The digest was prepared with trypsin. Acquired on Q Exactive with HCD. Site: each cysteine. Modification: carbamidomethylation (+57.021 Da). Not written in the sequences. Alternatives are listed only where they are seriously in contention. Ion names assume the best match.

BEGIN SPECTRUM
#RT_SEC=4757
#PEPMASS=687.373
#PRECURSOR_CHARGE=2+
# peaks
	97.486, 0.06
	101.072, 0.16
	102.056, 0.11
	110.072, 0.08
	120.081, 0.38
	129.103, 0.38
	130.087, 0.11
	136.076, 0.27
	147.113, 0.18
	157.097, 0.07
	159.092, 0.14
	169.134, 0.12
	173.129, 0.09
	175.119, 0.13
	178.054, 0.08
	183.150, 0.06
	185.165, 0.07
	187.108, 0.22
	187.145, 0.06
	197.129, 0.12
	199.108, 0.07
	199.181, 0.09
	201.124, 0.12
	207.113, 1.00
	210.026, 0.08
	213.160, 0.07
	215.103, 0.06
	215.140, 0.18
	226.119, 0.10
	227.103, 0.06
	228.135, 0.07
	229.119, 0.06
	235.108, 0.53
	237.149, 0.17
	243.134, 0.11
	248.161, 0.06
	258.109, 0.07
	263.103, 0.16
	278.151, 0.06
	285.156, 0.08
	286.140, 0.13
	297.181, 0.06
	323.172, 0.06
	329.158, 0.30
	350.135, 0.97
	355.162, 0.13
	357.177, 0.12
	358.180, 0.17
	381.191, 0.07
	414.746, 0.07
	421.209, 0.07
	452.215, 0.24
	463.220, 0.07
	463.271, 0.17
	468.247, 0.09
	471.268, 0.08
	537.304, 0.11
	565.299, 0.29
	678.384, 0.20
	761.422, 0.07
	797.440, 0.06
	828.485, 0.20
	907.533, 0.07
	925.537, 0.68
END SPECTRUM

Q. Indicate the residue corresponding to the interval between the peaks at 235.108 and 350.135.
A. Subtraction gives 115.027, which matches the residue mass of aspartate (D) (115.027).

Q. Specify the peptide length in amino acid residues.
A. A total of 12 residues.

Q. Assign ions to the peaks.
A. imm(Q) (101.07), imm(E) (102.06), imm(F) (120.08), y1-H2O (129.10), y1-NH3 (130.09), y1 (147.11), int(VP-CO) (169.13), int(DV-CO) (187.11), int(LT-CO) (187.15), int(VP) (197.13), a2 (207.11), int(DV) (215.10), int(LT) (215.14), int(PQ) (226.12), b2 (235.11), int(EI) (243.13), y2 (248.16), int(QE) (258.11), int(FD) (263.10), int(PPQ) (323.17), b3 (350.14), int(PQE) (355.16), y7²⁺ (414.75), int(PPQE) (452.22), y8²⁺ (463.27), int(PQEI) (468.25), int(PPQEI) (565.30), int(PPQEIL) (678.38), y7 (828.49), y8-H2O (907.53), y8 (925.54)

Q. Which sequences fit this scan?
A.
1. SFDVPPQEILTK | secure

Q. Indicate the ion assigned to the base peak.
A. m/z: 207.113 | Ion: a2 | Description: the first 2 residues (SF), charge 1+, minus CO

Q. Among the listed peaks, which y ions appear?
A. y1, y2, y7 and y8.